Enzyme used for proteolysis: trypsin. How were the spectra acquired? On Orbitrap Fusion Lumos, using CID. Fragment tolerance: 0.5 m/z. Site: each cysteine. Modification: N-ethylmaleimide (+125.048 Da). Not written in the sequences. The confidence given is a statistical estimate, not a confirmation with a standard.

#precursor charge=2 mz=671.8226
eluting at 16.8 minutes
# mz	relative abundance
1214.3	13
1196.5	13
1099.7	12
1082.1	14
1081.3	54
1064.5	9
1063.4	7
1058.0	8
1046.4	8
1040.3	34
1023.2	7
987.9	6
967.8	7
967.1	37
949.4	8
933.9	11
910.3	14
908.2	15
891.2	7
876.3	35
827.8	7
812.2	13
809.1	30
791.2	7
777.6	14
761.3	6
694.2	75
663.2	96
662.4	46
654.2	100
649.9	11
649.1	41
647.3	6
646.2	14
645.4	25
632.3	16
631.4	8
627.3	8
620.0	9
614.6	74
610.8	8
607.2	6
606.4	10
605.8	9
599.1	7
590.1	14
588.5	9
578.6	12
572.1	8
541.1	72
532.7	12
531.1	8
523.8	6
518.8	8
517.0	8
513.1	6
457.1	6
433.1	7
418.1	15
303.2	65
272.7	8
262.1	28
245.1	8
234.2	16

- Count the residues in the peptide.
  The peptide is 11 residues long.

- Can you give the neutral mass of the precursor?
  The neutral mass is 1341.631 Da, from (m/z − 1.00728) × 2.

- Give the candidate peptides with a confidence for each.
  NFNGTDYIDRK - very strong

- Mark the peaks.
  303.2,y2 +RK
418.1,y3 +D
531.1,y4 +I
694.2,y5 +Y
809.1,y6 +D
910.3,y7 +T
967.1,y8 +G
1081.3,y9 +N
541.1,y9++
614.6,y10++ +F
262.1,b2 +NF
433.1,b4 +NG
649.1,b6 +TD
812.2,b7 +Y
1040.3,b9 +ID
1196.5,b10 +R
513.1,y4-H2O
791.2,y6-H2O
949.4,y8-H2O
1063.4,y9-H2O
245.1,b2-NH3
517.0,b5-NH3
908.2,b8-NH3
1023.2,b9-NH3
663.2,precursor-H2O++